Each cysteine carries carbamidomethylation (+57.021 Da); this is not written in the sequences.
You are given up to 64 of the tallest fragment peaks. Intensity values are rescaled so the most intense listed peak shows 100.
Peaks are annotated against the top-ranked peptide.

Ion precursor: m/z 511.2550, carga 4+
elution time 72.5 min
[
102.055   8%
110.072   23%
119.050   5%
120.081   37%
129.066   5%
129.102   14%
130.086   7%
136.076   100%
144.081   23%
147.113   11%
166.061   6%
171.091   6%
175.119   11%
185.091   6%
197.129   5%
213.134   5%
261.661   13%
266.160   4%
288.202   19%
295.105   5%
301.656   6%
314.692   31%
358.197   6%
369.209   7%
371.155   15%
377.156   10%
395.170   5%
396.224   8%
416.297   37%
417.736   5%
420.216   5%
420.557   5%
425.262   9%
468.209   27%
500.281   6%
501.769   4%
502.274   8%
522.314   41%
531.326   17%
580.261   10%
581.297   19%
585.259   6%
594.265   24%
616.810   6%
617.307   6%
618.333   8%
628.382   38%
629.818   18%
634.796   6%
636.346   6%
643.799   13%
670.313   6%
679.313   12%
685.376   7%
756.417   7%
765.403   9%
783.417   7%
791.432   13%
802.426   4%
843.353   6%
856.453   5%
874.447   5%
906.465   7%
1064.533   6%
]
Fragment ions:
175.119: y1
288.202: y2
425.262: y3
213.134: y3++
522.314: y4
261.661: y4++
685.376: y5
756.417: y6
874.447: y14++
166.061: b1
295.105: b2
594.265: b9++
643.799: b10++
679.313: b11++
585.259: b9-H2O++
634.796: b10-H2O++
670.313: b11-H2O++
102.055: imm(E)
110.072: imm(H)
120.081: imm(F)
136.076: imm(Y)
Ranked matches:
#1 [Formyl]-HEEHERPPFVAYPHLR (0.80)
Observed mass: 2040.991 Da

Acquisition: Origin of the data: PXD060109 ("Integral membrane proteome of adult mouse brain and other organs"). Material from Mus musculus was analysed. Sample conditions: genotype: wild type; material: heart; extract: integral membrane fraction (carbonate-extracted); time: adult. Protease for the digest: trypsin.